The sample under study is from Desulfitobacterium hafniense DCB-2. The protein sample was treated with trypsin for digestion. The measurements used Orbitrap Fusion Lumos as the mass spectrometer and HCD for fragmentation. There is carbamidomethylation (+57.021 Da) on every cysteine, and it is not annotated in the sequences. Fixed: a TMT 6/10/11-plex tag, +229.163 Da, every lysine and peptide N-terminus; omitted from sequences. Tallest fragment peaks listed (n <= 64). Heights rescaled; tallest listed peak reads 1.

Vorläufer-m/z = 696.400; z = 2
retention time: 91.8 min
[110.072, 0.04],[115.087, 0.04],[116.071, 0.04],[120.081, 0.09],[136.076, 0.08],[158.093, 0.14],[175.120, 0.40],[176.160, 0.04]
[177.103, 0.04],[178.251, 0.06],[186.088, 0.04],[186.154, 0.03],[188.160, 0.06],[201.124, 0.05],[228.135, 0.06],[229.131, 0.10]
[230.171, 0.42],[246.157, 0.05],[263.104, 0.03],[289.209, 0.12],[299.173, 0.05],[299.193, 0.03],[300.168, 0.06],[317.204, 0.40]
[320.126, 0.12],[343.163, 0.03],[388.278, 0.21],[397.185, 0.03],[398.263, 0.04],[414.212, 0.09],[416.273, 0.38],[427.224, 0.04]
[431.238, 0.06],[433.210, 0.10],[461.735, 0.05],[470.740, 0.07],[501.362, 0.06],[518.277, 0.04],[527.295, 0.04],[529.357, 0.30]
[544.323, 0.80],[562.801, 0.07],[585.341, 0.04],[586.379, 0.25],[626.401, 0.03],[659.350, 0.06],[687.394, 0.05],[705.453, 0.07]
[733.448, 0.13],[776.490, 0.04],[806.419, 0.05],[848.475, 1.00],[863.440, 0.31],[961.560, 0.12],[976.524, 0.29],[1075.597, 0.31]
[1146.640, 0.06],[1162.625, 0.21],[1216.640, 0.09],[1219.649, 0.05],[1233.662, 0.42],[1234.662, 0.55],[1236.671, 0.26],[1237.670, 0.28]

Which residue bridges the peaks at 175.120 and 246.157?
Taking the difference yields 71.037, in agreement with alanine (A), residue mass 71.037.

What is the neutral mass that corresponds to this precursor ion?
Subtract 1.00728 from the m/z and multiply the result by 2: 1390.785 Da.

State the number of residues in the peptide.
Peptide length = 11 residues.

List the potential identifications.
SVIGFDINAAR (99%)

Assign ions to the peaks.
175.12 -> y1; 246.16 -> y2; 431.24 -> y4; 544.32 -> y5; 659.35 -> y6; 806.42 -> y7; 863.44 -> y8; 976.52 -> y9; 317.20 -> b1; 416.27 -> b2; 529.36 -> b3; 586.38 -> b4; 733.45 -> b5; 848.48 -> b6; 961.56 -> b7; 1075.60 -> b8; 1146.64 -> b9; 158.09 -> y1-NH3; 229.13 -> y2-NH3; 300.17 -> y3-NH3; 414.21 -> y4-NH3; 527.30 -> y5-NH3; 398.26 -> b2-H2O; 289.21 -> a1; 388.28 -> a2; 501.36 -> a3; 705.45 -> a5; 687.39 -> prec-H2O²⁺; 186.09 -> int NA; 228.14 -> int IN; 263.10 -> int FD; 299.17 -> int INA; 320.13 -> int GFD; 343.16 -> int DIN; 433.21 -> int IGFD; 120.08 -> imm F; 230.17 -> tag ion

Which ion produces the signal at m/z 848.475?
m/z 848.475 = b6; the first 6 residues (SVIGFD), charge 1+.

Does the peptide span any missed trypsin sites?
None were missed.

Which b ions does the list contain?
b1, b2, b3, b4, b5, b6, b7, b8 and b9.